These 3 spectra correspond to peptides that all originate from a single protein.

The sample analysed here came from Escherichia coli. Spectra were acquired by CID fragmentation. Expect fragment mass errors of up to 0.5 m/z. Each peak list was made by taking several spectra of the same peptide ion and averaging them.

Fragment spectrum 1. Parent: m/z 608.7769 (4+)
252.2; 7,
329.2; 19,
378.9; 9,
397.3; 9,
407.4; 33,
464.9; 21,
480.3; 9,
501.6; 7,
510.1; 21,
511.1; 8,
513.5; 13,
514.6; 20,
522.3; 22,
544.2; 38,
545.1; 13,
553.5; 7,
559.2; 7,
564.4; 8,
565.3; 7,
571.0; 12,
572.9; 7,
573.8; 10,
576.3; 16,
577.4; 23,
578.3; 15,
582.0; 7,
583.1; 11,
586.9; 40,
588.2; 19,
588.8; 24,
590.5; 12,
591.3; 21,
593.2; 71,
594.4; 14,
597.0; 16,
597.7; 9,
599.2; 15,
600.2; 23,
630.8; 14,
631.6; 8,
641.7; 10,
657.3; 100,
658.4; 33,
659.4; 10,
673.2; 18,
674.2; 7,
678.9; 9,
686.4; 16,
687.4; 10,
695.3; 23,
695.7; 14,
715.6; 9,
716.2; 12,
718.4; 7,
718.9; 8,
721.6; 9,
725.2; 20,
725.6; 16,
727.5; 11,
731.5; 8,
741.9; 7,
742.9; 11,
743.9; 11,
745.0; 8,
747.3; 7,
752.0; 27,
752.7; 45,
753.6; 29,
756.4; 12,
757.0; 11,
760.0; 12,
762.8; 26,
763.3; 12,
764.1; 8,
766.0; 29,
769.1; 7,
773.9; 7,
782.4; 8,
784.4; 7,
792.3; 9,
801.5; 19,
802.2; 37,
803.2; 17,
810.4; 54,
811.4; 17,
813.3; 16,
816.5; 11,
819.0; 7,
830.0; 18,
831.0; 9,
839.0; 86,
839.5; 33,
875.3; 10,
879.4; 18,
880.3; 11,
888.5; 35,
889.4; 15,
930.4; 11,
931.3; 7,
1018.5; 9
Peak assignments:
397.3	y3
544.2	y4
657.3	y5
756.4	y6
813.3	y7
407.4	y7(2+)
630.8	y11(2+)
752.0	y13(2+)
501.6	y13(3+)
252.2	b2
510.1	b4
673.2	b5
802.2	b6
930.4	b7
586.9	b9(2+)
752.7	b12(2+)
810.4	b13(2+)
839.0	b14(2+)
888.5	b15(2+)
1018.5	b17(2+)
522.3	b8(2+) or y9(2+)
695.3	y12(2+) or b11(2+)
511.1	b4+i
545.1	y4+i
658.4	y5+i
674.2	b5+i
803.2	b6+i
931.3	b7+i
Top hit: HNEEYEKIEGC[Carbamidomethyl]DDGVIM[Oxidation]HLK - confident, 99%

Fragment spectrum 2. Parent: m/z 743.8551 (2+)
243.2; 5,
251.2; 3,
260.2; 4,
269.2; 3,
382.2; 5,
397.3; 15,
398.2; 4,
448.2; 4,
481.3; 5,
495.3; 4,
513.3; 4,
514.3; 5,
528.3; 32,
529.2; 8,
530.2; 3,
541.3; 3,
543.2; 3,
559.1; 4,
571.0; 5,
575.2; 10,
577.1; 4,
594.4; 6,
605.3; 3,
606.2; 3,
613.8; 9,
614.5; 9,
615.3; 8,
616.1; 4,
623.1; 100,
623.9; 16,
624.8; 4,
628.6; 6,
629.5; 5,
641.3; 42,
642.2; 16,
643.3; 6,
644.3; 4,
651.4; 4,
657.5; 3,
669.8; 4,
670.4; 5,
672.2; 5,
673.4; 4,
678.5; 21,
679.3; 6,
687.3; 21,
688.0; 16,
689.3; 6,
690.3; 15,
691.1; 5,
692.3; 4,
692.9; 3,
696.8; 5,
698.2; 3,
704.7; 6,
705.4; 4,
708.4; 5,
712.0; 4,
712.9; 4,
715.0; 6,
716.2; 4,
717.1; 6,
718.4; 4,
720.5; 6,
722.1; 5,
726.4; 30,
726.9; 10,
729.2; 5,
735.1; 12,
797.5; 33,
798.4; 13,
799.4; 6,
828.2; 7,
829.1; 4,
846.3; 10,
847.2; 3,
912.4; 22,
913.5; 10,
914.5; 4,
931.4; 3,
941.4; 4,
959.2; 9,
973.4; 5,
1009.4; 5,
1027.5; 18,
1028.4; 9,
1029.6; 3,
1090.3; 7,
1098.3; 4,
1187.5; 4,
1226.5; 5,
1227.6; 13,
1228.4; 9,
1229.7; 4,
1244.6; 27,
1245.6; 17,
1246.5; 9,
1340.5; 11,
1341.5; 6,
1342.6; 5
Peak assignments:
260.2	y2
397.3	y3
528.3	y4
641.3	y5
797.5	y7
912.4	y8
1027.5	y9
514.3	y9(2+)
1187.5	y10
1244.6	y11
623.1	y11(2+)
687.3	y12(2+)
575.2	b5
690.3	b6
846.3	b8
1227.6	b11
1340.5	b12
1226.5	y11-18
613.8	y11-18(2+)
678.5	y12-18(2+)
672.2	b6-18
729.2	b7-18
941.4	b9-18
931.4	a9
735.1	precursor-18(2+)
398.2	y3+i
529.2	y4+i
642.2	y5+i
798.4	y7+i
847.2	b8+i
913.5	y8+i
1028.4	y9+i
1228.4	b11+i
1245.6	y11+i
1341.5	b12+i
Top hit: IEGC[Carbamidomethyl]DDGVIMHLK - confident, 99%

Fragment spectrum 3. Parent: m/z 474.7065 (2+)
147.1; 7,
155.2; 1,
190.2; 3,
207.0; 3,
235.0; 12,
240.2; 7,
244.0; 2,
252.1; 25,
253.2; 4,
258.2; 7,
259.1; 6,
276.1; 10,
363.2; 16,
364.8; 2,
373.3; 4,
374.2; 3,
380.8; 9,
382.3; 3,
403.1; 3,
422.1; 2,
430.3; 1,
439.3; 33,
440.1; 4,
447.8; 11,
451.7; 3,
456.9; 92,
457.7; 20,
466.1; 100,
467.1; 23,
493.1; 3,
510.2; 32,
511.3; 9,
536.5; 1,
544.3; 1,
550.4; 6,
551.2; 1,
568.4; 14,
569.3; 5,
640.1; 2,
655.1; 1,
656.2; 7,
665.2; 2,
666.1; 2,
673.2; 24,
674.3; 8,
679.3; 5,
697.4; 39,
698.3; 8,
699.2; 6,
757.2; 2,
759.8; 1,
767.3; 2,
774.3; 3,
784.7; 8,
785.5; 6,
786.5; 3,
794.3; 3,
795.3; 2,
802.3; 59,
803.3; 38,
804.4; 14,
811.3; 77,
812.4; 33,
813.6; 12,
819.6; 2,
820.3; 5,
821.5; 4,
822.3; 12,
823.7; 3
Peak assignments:
147.1	y1
276.1	y2
439.3	y3
568.4	y4
697.4	y5
811.3	y6
252.1	b2
510.2	b4
673.2	b5
802.3	b6
258.2	y2-18
422.1	y3-17
679.3	y5-18
794.3	y6-17
235.0	b2-17
363.2	b3-18
493.1	b4-17
656.2	b5-17
466.1	precursor-18(2+)
440.1	y3+i
511.3	b4+i
569.3	y4+i
674.3	b5+i
698.3	y5+i
795.3	y6-17+i
803.3	b6+i
812.4	y6+i
Top hit: HNEEYEK - confident, 99%

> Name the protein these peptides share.
Soluble pyridine nucleotide transhydrogenase (sthA, P27306).

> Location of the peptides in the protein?
HNEEYEK (236-242), HNEEYEKIEGCDDGVIMHLK (236-255), IEGCDDGVIMHLK (243-255).

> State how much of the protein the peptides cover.
The peptides cover 20 of the 466 residues, i.e. 4%.